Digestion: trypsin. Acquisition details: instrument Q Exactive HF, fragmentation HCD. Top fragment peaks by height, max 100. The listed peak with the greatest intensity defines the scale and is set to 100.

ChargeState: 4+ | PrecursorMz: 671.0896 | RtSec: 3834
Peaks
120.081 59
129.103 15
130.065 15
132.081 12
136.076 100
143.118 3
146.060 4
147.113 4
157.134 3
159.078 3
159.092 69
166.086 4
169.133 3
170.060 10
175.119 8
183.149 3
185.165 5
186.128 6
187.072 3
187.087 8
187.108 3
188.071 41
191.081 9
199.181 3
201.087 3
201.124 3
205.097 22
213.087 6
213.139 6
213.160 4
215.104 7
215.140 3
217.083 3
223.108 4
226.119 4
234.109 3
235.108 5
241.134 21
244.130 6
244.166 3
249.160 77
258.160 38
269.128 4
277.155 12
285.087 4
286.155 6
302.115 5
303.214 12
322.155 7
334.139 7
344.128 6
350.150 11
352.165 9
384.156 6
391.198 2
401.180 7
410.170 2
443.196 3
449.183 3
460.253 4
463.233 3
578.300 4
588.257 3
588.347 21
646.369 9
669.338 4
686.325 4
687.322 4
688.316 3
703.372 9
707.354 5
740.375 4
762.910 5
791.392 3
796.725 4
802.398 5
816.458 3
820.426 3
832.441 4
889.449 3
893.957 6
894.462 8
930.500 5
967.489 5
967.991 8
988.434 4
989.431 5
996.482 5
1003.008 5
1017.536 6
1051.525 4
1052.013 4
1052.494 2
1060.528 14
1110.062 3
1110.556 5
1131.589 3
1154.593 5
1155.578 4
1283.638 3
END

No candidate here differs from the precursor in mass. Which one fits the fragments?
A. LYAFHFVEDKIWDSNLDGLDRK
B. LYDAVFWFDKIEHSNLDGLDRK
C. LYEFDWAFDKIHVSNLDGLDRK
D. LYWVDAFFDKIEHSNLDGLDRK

Answer: D
Count the b and y ions that match: 9 for A, 18 for B, 9 for C and 21 for D.

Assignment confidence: 99%
Assigned peaks: 147.113 = y_1, 303.214 = y_2, 588.347 = y_5, 703.372 = y_6, 816.458 = y_7, 930.500 = y_8, 1017.536 = y_9, 1154.593 = y_10, 1283.638 = y_11, 762.910 = y_13++, 820.426 = y_14++, 893.957 = y_15++, 967.489 = y_16++, 1003.008 = y_17++, 1060.528 = y_18++, 707.354 = y_18+++, 1110.062 = y_19++, 740.375 = y_19+++, 802.398 = y_20+++, 277.155 = b_2, 463.233 = b_3, 129.103 = y_1-H2O, 1051.525 = y_18-H2O++, 1052.013 = y_18-NH3++, 249.160 = a_2, 159.078 = int. DA-CO, 187.072 = int. DA, 187.108 = int. VD-CO, 215.104 = int. VD, 244.130 = int. DK, 258.160 = int. WV-CO, 286.155 = int. WV, 322.155 = int. YW-CO, 334.139 = int. DAF, 350.150 = int. YW, 391.198 = int. FDK, 401.180 = int. WVD, 410.170 = int. FFD, 120.081 = immonium F, 136.076 = immonium Y, 159.092 = immonium W, 894.462 = y_15++ iso1, 967.991 = y_16++ iso1, 1110.556 = y_19++ iso1